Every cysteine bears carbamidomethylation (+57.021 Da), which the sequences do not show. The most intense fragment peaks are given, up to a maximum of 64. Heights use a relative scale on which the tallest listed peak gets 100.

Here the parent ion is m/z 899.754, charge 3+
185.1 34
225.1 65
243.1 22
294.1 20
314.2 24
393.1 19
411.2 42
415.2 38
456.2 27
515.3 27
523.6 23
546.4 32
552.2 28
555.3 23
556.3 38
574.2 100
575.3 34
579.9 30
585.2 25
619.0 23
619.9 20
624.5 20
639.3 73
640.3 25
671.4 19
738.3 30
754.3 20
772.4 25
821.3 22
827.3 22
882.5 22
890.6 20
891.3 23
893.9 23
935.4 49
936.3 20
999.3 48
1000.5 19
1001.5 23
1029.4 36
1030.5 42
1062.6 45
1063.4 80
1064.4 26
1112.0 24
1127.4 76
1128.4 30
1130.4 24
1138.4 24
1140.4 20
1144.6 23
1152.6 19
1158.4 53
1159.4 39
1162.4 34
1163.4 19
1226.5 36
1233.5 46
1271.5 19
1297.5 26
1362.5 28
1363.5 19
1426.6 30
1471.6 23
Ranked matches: {"HSSVYPTQEELEAVQNM(ox)VSHTER(+10)": 0.99}
Mods: oxidation on M17 and a heavy SILAC label on R23
Bonds covered: 18 of 22
Order not fixed by the main ion series: H1-S2, S3-V4, Q8-E9, N16-M17
Annotated peaks:
185.1 34 y1
225.1 65 b2
243.1 22 ?
294.1 20 b3-18
314.2 24 y2
393.1 19 b4-18
411.2 42 b4
415.2 38 y3
456.2 27 ?
515.3 27 b9(2+)
523.6 23 ?
546.4 32 ?
552.2 28 y4
555.3 23 ?
556.3 38 ?
574.2 100 b5
575.3 34 b5 M+1
579.9 30 b10(2+)
585.2 25 ?
619.0 23 ?
619.9 20 ?
624.5 20 ?
639.3 73 y5
640.3 25 y5 M+1
671.4 19 b6
738.3 30 y6
754.3 20 b7-18
772.4 25 b7
821.3 22 ?
827.3 22 ?
882.5 22 b8-18
890.6 20 y15-18(2+)
891.3 23 ?
893.9 23 precursor-18(3+)
935.4 49 ?
936.3 20 ?
999.3 48 y8
1000.5 19 y8 M+1
1001.5 23 ?
1029.4 36 b9
1030.5 42 ?
1062.6 45 y18(2+)
1063.4 80 ?
1064.4 26 ?
1112.0 24 ?
1127.4 76 y9
1128.4 30 y9 M+1
1130.4 24 ?
1138.4 24 ?
1140.4 20 b10-18
1144.6 23 ?
1152.6 19 ?
1158.4 53 b10
1159.4 39 b10 M+1
1162.4 34 ?
1163.4 19 ?
1226.5 36 y10
1233.5 46 ?
1271.5 19 b11
1297.5 26 y11
1362.5 28 ?
1363.5 19 ?
1426.6 30 y12
1471.6 23 b13

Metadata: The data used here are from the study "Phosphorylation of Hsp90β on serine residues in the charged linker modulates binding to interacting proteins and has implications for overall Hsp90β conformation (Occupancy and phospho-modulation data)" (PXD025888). The material is from Homo sapiens. Acquisition instrument: Orbitrap Fusion. Fragment masses are of low resolution, good to about 0.5 m/z.